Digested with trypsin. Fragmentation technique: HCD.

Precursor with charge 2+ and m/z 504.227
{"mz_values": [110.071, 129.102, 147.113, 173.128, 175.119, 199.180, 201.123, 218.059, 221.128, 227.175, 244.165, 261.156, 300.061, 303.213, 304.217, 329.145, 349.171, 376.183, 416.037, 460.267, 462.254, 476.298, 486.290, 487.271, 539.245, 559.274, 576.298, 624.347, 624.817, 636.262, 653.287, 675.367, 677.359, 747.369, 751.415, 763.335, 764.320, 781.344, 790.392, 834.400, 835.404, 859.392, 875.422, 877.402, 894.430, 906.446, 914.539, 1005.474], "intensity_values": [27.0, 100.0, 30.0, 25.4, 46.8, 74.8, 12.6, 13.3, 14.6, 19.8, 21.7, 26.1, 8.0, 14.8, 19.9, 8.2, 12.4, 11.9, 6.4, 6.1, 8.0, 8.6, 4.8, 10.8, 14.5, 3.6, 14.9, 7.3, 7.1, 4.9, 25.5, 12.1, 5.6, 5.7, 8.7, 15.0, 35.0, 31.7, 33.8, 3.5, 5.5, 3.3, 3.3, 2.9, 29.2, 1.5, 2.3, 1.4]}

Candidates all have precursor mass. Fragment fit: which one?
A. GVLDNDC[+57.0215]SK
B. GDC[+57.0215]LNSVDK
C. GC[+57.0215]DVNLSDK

C, namely GC[+57.0215]DVNLSDK. The number of matched b and y ions is 1 for A, 3 for B and 7 for C.

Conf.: 0.99
Peak assignments:
  129.102 y1-H2O
  147.113 y1
  218.059 b2
  349.171 y3
  462.254 y4
  559.274 y5-NH3
  576.298 y5
  675.367 y6
  790.392 y7